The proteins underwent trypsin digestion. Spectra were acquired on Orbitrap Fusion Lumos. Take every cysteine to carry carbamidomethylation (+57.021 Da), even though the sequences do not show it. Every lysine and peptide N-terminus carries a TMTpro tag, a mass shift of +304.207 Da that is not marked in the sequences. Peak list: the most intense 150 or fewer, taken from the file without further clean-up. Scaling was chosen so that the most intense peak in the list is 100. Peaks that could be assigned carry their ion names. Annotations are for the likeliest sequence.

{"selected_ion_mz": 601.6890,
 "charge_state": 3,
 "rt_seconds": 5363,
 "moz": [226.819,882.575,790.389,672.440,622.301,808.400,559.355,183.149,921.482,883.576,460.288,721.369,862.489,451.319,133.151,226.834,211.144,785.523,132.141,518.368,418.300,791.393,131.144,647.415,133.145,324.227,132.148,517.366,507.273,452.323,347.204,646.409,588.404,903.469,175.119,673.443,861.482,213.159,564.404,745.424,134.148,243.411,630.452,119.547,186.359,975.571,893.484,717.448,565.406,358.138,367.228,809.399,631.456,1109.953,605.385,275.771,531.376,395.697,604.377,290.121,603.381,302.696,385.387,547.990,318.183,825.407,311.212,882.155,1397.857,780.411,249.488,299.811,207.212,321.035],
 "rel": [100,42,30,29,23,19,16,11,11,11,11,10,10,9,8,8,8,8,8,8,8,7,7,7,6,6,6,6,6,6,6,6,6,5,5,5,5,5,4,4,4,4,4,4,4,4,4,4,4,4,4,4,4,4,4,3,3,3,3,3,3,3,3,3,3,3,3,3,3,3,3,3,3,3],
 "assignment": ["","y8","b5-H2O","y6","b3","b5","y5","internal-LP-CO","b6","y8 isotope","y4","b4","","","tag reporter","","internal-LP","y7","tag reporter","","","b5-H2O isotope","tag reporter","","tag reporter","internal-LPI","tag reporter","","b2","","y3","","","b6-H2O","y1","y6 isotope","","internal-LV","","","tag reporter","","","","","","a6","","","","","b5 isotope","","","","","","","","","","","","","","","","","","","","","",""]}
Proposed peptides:
- SN(deam)DVSLPILVLTAR, probability 0.98
Modifications: deamidation on N2 | Mass error: -1.2 ppm | Bond coverage: 11 of 13 | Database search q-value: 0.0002 | Neutral mass: 1802.045 Da | Order not fixed by the main ion series: S1-N2, T12-A13